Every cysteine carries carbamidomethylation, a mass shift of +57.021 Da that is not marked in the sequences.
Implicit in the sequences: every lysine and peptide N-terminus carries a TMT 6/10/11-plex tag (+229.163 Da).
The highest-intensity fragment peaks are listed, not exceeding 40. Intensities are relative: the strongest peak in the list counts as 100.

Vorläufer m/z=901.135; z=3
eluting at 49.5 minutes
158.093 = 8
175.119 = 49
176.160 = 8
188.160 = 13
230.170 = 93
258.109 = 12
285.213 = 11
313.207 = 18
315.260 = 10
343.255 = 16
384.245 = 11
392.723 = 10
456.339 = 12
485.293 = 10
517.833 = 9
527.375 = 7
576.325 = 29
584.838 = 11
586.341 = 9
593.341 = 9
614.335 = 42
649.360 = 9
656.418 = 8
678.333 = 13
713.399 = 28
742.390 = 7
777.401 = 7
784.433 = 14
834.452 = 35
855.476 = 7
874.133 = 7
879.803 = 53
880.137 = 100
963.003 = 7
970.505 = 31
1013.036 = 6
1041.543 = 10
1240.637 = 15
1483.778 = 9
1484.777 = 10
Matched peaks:
prec-CH4SO³⁺ isotope: 880.14
intact tag: 230.17
prec-CH4SO³⁺: 879.80
y1: 175.12
b4-CH4SO: 614.34
y12²⁺: 834.45
b8-CH4SO: 970.51
b5-CH4SO: 713.40
b4: 678.33
internal AAD: 258.11
b2-CH4SO: 384.25
y7²⁺: 584.84
b3-CH4SO: 485.29
y10 isotope: 1484.78
b9-CH4SO: 1041.54
y10: 1483.78
y5: 593.34
y8²⁺: 649.36
y1-NH3: 158.09
b5: 777.40
y10²⁺: 742.39
b7-CH4SO: 855.48
y15²⁺: 963.00
Peptide call: M[+15.9949]ATEVAADALGEEW[+31.9898]KGYVVR (possible, 40%); or other (possible, 60%)
Neutral mass: 2700.383 Da

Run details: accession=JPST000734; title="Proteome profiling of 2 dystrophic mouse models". The biological material was derived from Mus musculus. Conditions of this sample: strain: C57BL/6 background; material: tibialis anterior muscle; health: mixed: healthy and Duchenne muscular dystrophy models; time: 80 weeks of age; multiplexed genotypes: wild type, mdx, mdx52 (3 mice each); fraction: IEF fraction 44. Digestion protease: trypsin. Tandem mass spectra were obtained on Q Exactive by means of HCD fragmentation.